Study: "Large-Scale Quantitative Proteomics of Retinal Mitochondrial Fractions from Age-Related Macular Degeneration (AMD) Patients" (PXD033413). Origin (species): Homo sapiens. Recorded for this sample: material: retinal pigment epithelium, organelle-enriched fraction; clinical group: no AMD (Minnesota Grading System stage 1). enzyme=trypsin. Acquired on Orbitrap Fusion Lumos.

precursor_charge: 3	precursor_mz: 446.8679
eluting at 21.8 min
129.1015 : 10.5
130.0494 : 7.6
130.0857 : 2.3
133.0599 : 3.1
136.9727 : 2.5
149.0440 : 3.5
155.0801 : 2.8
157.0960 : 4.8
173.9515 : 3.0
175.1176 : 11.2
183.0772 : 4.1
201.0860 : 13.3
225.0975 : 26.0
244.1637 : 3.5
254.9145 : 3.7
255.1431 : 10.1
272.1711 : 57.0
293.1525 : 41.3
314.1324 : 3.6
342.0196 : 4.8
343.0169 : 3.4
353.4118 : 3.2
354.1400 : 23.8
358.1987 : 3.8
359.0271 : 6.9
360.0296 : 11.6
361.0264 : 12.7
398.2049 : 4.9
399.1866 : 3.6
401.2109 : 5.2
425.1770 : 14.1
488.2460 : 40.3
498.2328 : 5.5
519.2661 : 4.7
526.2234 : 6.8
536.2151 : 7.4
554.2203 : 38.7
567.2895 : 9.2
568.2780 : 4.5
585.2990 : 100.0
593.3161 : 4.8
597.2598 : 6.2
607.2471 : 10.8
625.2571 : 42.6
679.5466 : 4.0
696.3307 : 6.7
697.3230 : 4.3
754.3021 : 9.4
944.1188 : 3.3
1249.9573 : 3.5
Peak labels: y1 +R = 175.1176, y2 +P = 272.1711, y3 +E = 401.2109, y4 +S = 488.2460, y5 +P = 585.2990, y5++ = 293.1525, b2 +SH = 225.0975, b3 +E = 354.1400, b4 +A = 425.1770, b5 +E = 554.2203, b6 +A = 625.2571, b7 +E = 754.3021, y2-NH3 = 255.1431, y5-H2O = 567.2895, y6-H2O = 696.3307, b6-H2O = 607.2471, a5 = 526.2234, a6 = 597.2598, int EA-H2O = 183.0772, int EA = 201.0860, int EPS = 314.1324
Proposed peptide: SHEAEAEPSEPR, 0.99
Modified residues: none
Molecular formula: C54H83N17O23
Backbone bonds with an ion: 10 of 11
Protein's organism: Homo sapiens
Precursor neutral mass: 1337.582 Da
Order not shown by the fragments: S1-H2